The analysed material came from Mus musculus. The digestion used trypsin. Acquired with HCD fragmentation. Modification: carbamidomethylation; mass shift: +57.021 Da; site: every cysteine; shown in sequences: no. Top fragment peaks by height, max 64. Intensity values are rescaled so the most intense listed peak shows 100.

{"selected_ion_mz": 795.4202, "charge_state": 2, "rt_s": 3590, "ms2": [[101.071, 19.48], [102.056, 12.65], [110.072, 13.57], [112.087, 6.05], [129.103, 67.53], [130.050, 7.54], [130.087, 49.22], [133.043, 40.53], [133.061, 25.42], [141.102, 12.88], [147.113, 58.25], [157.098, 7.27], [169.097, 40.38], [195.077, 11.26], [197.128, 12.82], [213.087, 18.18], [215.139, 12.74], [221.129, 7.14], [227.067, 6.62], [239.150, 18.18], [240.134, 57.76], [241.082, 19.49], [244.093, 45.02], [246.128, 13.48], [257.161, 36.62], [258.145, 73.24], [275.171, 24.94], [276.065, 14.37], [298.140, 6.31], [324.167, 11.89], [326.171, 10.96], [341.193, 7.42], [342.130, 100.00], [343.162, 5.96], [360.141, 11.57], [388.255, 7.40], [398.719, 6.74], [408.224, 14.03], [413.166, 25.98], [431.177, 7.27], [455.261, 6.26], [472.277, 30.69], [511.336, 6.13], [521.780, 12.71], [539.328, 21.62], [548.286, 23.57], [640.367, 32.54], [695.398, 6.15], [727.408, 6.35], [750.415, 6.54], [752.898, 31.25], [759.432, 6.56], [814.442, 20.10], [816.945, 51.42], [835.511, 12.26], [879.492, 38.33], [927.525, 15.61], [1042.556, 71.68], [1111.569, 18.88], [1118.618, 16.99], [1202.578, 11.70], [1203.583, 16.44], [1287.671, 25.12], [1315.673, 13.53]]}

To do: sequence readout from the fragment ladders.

For the precursor at m/z 795.4202 in charge state 2+, the neutral mass is 1588.826 Da.

Stepping through the y ions from the C-terminus, beginning from water plus a proton (19.018):
y1 147.113: +128.095 = K
y2 275.171: +128.058 = Q
y3 388.255: +113.084 = L/I
y4 548.286: +160.031 = C(+57.02)
Mass difference, last y ion to MH+: 1041.55 = an unassigned stretch

We read the b series from the N-terminus, starting from a proton (1.007):
b ion 341.193: +340.186 = an unassigned stretch
b ion 539.328: +198.135 = perhaps V + V
b ion 727.408: +188.080 = a mass that would fit G + M, or S + T
b ion 814.442: +87.034 = S
b ion 927.525: +113.083 = L/I
b ion 1042.556: +115.031 = D
b ion 1202.578: +160.022 = C(+57.02)
b ion 1315.673: +113.095 = L/I
(MH+ - H2O) less the final b ion: 256.15 = a mass that would fit K + Q

Sequence with mass gaps: [340.186][198.135][188.080]SLDCLQK. Leu and Ile weigh the same, so both are written L.

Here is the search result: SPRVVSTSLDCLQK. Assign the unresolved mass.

Gap 340.186 -> SPR (340.186)
Gap 198.135 -> VV (198.137)
Gap 188.080 -> ST (188.080)
Its calculated mass is 1588.824 Da, and the precursor gives 1588.826.

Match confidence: confident
Assignments: 147.113 is y1, 275.171 is y2, 388.255 is y3, 548.286 is y4, 341.193 is b3, 539.328 is b5, 727.408 is b7, 814.442 is b8, 927.525 is b9, 1042.556 is b10, 521.780 is b10++, 1202.578 is b11, 1315.673 is b12, 129.103 is y1-H2O, 130.087 is y1-NH3, 257.161 is y2-H2O, 258.145 is y2-NH3, 324.167 is b3-NH3, 398.719 is b8-H2O++, 455.261 is b9-H2O++, 157.098 is a2, 511.336 is a5, 1287.671 is a12, 101.071 is Q immonium, 112.087 is R-NH3 immonium, 133.043 is C(cam) immonium, 1203.583 is b11 isotope